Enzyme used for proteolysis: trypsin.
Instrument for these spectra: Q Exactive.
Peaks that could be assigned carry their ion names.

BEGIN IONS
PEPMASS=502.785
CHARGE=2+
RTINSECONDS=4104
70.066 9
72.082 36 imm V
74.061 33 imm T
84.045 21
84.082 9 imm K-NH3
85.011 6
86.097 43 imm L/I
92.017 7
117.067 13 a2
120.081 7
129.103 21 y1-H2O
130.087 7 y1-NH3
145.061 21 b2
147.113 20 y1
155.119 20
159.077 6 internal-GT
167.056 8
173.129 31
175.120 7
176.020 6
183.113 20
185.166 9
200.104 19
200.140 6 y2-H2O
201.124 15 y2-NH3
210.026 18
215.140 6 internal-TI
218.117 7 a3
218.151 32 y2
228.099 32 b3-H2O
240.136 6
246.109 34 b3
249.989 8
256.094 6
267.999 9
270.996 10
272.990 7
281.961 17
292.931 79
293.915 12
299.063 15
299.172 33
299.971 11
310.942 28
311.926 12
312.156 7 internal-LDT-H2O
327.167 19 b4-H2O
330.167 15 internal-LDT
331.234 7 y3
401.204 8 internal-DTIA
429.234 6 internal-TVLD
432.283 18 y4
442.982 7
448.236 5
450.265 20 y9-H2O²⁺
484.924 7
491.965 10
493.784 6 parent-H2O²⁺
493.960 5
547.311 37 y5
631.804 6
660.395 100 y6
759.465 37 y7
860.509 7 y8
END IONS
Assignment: SGTVLDTIAK, 99%
Calculated monoisotopic mass: 1003.5550 Da
Explained intensity: 57%
Bond coverage: 8 of 9
Neutral mass: 1003.555 Da
Stretches of unproven order: S1-G2